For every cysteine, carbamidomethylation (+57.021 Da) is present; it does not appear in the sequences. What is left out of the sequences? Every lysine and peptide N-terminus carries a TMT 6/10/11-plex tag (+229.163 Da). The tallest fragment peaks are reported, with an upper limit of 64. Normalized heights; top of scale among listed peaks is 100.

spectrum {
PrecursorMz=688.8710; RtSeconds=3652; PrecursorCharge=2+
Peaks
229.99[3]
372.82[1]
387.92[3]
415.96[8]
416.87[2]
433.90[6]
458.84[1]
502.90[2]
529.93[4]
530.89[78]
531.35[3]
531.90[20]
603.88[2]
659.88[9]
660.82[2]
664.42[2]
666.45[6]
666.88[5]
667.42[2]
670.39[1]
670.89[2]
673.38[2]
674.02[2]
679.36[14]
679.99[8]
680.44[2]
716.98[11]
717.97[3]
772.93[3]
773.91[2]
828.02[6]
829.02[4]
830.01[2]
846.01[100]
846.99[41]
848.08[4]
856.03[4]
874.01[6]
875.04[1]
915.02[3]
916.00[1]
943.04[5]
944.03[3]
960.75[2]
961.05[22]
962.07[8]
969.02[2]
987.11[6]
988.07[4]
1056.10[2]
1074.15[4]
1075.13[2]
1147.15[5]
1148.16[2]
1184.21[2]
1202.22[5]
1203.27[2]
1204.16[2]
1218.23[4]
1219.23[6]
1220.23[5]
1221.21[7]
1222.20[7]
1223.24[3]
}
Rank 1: WDQ[Deamidated]LTLSQR [confident]
Precursor error: -1.8 ppm; Intensity explained: 68%; Cleavages seen: 8 of 8; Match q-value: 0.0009; Neutral mass: 1375.727 Da
Peaks accounted for:
  387.92 a1
  415.96 b1
  416.87 b1 iso1
  530.89 b2
  659.88 b3
  660.82 b3 iso1
  716.98 y6
  717.97 y6 iso1
  772.93 b4
  828.02 y7-H2O
  846.01 y7
  846.99 y7 iso1
  856.03 b5-H2O
  874.01 b5
  875.04 b5 iso1
  943.04 y8-H2O
  961.05 y8
  962.07 y8 iso1
  987.11 b6
  988.07 b6 iso1
  1074.15 b7
  1075.13 b7 iso1
  1202.22 b8
  1203.27 b8 iso1

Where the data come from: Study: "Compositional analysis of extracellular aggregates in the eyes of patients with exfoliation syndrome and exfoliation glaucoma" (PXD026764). Organism: Homo sapiens. Lens capsule and aqueous humor from cataract surgery patients with exfoliation syndrome or exfoliation glaucoma were compared with cataract controls using TMT proteomics. The aim was to define the composition of exfoliation material and find biomarkers. The sample: material: lens capsule; fraction: 21% acetonitrile elution step. Cleaved with trypsin. These are CID spectra acquired on Orbitrap Fusion. Fragment masses are of low resolution, good to about 0.5 m/z.